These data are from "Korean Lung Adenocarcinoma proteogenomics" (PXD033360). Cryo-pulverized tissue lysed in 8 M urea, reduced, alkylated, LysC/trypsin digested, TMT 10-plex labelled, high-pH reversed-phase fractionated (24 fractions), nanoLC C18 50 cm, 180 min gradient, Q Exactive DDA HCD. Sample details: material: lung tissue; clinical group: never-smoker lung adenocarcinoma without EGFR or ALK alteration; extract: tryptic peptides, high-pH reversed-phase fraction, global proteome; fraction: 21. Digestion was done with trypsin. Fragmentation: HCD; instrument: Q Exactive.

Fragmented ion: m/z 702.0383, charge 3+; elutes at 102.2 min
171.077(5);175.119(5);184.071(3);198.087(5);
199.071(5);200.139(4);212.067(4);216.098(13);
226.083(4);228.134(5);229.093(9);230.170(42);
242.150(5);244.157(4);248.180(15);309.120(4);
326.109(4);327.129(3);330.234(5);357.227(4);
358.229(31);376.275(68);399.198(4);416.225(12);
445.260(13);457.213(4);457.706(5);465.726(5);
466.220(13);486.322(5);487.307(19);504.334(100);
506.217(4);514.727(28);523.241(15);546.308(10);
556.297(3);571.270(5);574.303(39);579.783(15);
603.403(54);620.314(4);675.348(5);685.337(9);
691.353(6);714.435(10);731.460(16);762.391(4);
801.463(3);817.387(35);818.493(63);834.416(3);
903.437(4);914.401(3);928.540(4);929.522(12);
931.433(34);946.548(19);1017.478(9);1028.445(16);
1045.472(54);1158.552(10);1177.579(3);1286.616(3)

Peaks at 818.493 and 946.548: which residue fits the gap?
With a residue mass of 128.059, glutamine (Q) matches the gap of 128.055.

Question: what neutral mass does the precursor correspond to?
2103.093 Da, from (m/z − 1.00728) × 3.

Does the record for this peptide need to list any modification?
Modified: yes (a TMT 6/10/11-plex tag on the N-terminus and a TMT 6/10/11-plex tag on K14).

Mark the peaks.
376.28 [y1+] | 504.33 [y2+] | 603.40 [y3+] | 731.46 [y4+] | 818.49 [y5+] | 946.55 [y6+] | 358.23 [b1+] | 445.26 [b2+] | 574.30 [b3+] | 817.39 [b5+] | 931.43 [b6+] | 1045.47 [b7+] | 1158.55 [b8+] | 1286.62 [b9+] | 486.32 [y2-H2O+] | 487.31 [y2-NH3+] | 244.16 [y2-NH3++] | 714.44 [y4-NH3+] | 801.46 [y5-NH3+] | 928.54 [y6-H2O+] | 929.52 [y6-NH3+] | 556.30 [b3-H2O+] | 685.34 [b4-H2O+] | 914.40 [b6-NH3+] | 1028.45 [b7-NH3+] | 330.23 [a1+] | 546.31 [a3+] | 903.44 [a6+] | 1017.48 [a7+] | 198.09 [internal QS-H2O] | 200.14 [internal NL-CO] | 216.10 [internal QS] | 228.13 [internal NL] | 229.09 [internal NN] | 242.15 [internal LQ] | 230.17 [whole tag]

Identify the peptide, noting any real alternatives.
(tmt)-QSEENNNLQSQVQK(tmt)
Match confidence: firm, 99%

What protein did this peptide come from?
Retrotransposon-derived protein PEG10 (PEG10, Q86TG7), residues 23 to 36.

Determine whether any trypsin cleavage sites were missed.
No missed cleavages.

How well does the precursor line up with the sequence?
That is an error of -1.5 ppm, since the calculated m/z is 702.0393.

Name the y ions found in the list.
y1, y2, y3, y4, y5 and y6.